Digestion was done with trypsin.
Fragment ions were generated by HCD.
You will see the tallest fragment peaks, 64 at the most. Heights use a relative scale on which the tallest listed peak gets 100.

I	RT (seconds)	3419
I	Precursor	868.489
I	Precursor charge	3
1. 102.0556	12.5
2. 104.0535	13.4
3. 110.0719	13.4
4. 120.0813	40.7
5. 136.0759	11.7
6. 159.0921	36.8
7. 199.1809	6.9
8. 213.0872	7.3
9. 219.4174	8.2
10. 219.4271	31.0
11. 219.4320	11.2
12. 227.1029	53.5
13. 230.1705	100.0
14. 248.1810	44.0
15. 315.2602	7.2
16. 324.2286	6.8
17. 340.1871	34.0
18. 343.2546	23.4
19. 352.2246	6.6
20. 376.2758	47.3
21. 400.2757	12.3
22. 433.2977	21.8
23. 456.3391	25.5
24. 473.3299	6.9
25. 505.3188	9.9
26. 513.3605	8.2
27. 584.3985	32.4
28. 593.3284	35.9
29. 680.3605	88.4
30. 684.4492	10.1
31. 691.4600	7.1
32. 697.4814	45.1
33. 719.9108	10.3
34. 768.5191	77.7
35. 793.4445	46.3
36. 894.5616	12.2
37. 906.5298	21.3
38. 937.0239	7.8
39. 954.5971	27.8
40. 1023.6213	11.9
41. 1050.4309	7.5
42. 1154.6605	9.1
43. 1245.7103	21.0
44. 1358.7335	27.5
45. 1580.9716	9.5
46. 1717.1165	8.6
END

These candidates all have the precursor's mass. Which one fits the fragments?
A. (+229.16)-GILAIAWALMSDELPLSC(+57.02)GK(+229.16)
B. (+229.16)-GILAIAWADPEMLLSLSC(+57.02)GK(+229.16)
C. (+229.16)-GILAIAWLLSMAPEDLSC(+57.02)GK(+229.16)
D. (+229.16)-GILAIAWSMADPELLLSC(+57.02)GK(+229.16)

Pick D, (+229.16)-GILAIAWSMADPELLLSC(+57.02)GK(+229.16). A count of matched b and y ions gives 11 for A, 11 for B, 11 for C and 14 for D.

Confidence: confident
Peak identities:
mz,ion
376.28,y1
433.30,y2
593.33,y3
680.36,y4
793.44,y5
906.53,y6
1245.71,y9
400.28,b2
513.36,b3
584.40,b4
697.48,b5
768.52,b6
954.60,b7
1358.73,b11
1023.62,b8-H2O
1154.66,b9-H2O
213.09,internal DP
227.10,internal PE
340.19,internal PEL
102.06,Imm-E
104.05,Imm-M
159.09,Imm-W
230.17,cleaved tag